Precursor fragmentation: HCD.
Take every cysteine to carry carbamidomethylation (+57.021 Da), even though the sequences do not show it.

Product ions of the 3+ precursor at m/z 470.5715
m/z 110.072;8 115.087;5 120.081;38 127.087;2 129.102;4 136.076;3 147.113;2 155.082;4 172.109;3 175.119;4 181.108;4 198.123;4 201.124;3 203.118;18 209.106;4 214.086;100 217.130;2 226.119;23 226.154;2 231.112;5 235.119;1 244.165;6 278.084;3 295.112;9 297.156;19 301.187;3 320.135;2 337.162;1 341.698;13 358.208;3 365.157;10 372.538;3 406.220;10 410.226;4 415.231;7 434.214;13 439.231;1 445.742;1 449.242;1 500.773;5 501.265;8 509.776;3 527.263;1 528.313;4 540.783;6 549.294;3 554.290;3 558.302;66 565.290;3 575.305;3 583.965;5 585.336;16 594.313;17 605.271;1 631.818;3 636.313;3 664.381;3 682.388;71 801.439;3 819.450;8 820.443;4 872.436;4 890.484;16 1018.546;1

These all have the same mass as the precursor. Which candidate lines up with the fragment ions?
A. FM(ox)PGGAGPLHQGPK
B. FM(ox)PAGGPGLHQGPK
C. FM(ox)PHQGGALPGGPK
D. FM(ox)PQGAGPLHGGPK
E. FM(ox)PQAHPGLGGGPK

E
Matches among the b and y ions: 8 for A, 10 for B, 9 for C, 11 for D and 18 for E.

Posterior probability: 99%
Matched peaks:
y1+ +K	147.113
y2+ +P	244.165
y3+ +G	301.187
y4+ +G	358.208
y5+ +G	415.231
y6+ +L	528.313
y7+ +G	585.336
y8+ +P	682.388
y8++	341.698
y9+ +H	819.450
y9++	410.226
y10+ +A	890.484
y10++	445.742
y11+ +Q	1018.546
y11++	509.776
y12++ +P	558.302
y12+++	372.538
y13++ +M(ox)	631.818
b2+ +FM(ox)	295.112
y1-H2O+	129.102
y2-H2O+	226.154
y11-NH3++	501.265
b2-CH4SO+	231.112
b5-CH4SO+	527.263
prec-CH4SO+++	449.242
int PG-CO	127.087
int PG	155.082
int AH-CO	181.108
int PQ-CO	198.123
int AH	209.106
int PQ	226.119
int HP	235.119
int PQA	297.156
int QAH	337.162
int PQAH	434.214
int PGLGGG	439.231
imm H	110.072
imm F	120.081